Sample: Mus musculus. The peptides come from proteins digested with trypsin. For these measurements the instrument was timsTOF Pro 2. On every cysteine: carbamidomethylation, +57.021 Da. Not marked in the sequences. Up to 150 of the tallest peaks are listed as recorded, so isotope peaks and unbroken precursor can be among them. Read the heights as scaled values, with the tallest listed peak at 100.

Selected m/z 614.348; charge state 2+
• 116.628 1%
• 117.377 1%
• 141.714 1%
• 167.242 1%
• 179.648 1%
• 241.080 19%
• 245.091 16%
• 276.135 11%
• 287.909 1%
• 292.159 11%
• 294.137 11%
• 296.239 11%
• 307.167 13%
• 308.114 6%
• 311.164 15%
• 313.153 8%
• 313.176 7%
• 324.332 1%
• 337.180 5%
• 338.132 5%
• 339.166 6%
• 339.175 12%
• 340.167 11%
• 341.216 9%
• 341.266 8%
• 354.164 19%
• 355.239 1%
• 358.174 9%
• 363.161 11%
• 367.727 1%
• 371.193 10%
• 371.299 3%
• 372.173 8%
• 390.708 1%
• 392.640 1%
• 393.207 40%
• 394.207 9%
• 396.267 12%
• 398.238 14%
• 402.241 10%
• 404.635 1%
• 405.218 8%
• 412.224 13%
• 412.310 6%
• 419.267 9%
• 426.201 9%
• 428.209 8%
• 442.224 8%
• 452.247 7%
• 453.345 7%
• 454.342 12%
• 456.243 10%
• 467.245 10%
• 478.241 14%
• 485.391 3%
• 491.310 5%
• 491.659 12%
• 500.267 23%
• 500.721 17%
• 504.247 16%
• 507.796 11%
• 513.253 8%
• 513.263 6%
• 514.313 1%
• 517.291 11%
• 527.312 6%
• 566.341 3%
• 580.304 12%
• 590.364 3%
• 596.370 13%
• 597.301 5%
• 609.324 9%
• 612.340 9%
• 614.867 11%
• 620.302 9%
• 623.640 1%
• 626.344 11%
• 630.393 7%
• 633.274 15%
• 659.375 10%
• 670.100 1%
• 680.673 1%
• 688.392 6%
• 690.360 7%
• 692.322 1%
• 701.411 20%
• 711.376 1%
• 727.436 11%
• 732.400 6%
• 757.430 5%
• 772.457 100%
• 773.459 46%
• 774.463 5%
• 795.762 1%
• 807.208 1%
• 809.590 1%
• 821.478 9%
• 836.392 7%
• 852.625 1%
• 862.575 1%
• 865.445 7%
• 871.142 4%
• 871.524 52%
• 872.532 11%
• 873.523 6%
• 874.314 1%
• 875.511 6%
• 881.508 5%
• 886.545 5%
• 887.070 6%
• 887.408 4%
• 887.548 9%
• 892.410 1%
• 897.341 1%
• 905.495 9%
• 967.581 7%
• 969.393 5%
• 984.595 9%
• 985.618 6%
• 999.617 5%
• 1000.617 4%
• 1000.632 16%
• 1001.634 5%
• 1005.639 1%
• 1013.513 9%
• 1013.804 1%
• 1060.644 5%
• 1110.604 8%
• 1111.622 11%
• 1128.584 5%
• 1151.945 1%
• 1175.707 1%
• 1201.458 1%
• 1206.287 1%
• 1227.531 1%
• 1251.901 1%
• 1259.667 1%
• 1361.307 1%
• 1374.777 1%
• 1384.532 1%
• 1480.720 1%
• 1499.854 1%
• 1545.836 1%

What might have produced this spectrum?
- ENLVAALQELK (0.99)

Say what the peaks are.
772.457 y7 | 871.524 y8 | 773.459 y7+i | 500.267 y4-NH3 | 701.411 y6 | 398.238 int(NLVA) | 580.304 b6-H2O | 517.291 y4 | 872.532 y8+i | 371.193 int(LQE) | 456.243 b4 | 984.595 y9 | 442.224 int(ALQE) | 967.581 y9-NH3 | 630.393 y5 | 339.166 b3-H2O | 774.463 y7+2i

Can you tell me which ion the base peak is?
At m/z 772.457: y7, corresponding to the last 7 residues (AALQELK), charge 1+.

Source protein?
Transcription elongation factor A N-terminal and central domain-containing protein 2 (Tceanc2, Q8R2M0), residues 56 to 66.

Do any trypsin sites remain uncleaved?
No, none.